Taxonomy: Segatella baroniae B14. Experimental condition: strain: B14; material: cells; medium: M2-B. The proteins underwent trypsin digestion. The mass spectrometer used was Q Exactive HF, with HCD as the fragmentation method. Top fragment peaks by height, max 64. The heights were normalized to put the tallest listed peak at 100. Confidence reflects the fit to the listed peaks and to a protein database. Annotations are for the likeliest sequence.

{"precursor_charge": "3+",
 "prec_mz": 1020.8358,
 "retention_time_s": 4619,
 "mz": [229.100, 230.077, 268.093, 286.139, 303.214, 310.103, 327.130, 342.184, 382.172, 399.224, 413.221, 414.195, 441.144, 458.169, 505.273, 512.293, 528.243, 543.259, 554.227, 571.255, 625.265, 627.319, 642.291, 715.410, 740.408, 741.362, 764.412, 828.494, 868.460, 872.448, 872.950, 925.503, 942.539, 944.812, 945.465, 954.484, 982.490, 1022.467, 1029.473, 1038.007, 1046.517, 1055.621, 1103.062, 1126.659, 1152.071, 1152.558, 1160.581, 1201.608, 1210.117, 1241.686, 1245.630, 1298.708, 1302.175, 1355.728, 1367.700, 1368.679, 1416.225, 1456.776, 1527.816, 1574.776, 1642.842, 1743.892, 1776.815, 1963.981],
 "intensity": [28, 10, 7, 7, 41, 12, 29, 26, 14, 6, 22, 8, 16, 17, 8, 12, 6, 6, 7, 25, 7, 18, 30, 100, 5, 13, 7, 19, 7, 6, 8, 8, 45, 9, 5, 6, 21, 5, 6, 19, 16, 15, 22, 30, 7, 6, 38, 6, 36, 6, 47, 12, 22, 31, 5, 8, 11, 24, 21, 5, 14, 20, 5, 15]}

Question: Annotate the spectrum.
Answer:
internal PM	229.100
b2	230.077
internal AVD	286.139
y2	303.214
b3-NH3	310.103
b3	327.130
internal PML	342.184
internal LAVD	399.224
internal PMLA	413.221
b4-NH3	441.144
b4	458.169
y4	505.273
internal PMLAV	512.293
a5	543.259
b5-NH3	554.227
b5	571.255
b6-NH3	625.265
internal PMLAVD	627.319
b6	642.291
y6	715.410
b7	741.362
y15 2+	764.412
y7	828.494
y17 2+	872.448
y17 2+ M+1	872.950
y8-NH3	925.503
y8	942.539
y18-NH3 2+	945.465
y19 2+	982.490
y20-NH3 2+	1038.007
y20 2+	1046.517
y9	1055.621
y21 2+	1103.062
y10	1126.659
y22-NH3 2+	1152.071
y22 2+	1160.581
y23 2+	1210.117
y11	1241.686
y24 2+	1245.630
y12	1298.708
y25 2+	1302.175
y13	1355.728
y26 2+	1367.700
y27 2+	1416.225
y14	1456.776
y15	1527.816
y16	1642.842
y17	1743.892
y19	1963.981

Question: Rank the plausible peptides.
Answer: NDPMLAVDIQGYTDATGGDAINLPLSDKR, 99%

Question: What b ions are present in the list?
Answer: b2, b3, b4, b5, b6 and b7.

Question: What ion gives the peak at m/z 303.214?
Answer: m/z 303.214 represents y2, namely the last 2 residues (KR), charge 1+.

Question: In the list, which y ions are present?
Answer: y2, y4, y6, y7, y8, y9, y10, y11, y12, y13, y14, y15, y16, y17, y19, y20, y21, y22, y23, y24, y25, y26 and y27.